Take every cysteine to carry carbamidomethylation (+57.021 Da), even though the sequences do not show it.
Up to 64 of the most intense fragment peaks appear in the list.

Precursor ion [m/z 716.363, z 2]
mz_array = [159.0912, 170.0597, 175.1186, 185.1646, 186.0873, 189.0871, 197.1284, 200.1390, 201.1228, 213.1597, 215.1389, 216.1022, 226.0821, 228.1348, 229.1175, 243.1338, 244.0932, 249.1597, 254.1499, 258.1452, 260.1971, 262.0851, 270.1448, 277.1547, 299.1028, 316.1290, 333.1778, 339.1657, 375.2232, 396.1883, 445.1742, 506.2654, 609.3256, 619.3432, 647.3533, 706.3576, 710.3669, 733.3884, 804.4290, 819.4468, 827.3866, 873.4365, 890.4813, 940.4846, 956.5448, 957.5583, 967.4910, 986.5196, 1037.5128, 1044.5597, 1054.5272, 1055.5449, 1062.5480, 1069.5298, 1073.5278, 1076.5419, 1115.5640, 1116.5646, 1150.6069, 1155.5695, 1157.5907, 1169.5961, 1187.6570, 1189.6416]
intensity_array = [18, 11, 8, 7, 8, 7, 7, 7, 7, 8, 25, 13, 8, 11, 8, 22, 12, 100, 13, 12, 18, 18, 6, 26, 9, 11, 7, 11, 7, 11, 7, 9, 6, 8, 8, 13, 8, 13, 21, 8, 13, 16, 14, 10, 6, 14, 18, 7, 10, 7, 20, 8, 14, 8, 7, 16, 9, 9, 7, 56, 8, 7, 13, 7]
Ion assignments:
260.1971: y2
375.2232: y3
506.2654: y4
619.3432: y5
733.3884: y6
804.4290: y7
967.4910: y8
1054.5272: y9
1155.5695: y10
277.1547: b2
249.1597: a2
ID: YITSYANLMDIK, 99%
Modifications: none
Chemical formula: C65H102N14O20S
Calculated monoisotopic mass: 1430.7116 Da
Intensity explained: 35%
Backbone bonds with an ion: 9 of 11
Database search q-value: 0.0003
Source protein: RNA ligase (aq_1106, O67191)
Position in protein: 227-238
Precursor neutral mass: 1430.711 Da

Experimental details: organism=Aquifex aeolicus. Conditions of this sample: strain: VF5; material: cells; medium: SME mineral medium with thiosulfate under H2/CO2; time: late exponential phase; extract: total protein extract (5% SDS), S-Trap digestion. Enzymatic digestion was performed using trypsin. The mass spectrometer used was Q Exactive, with HCD as the fragmentation method.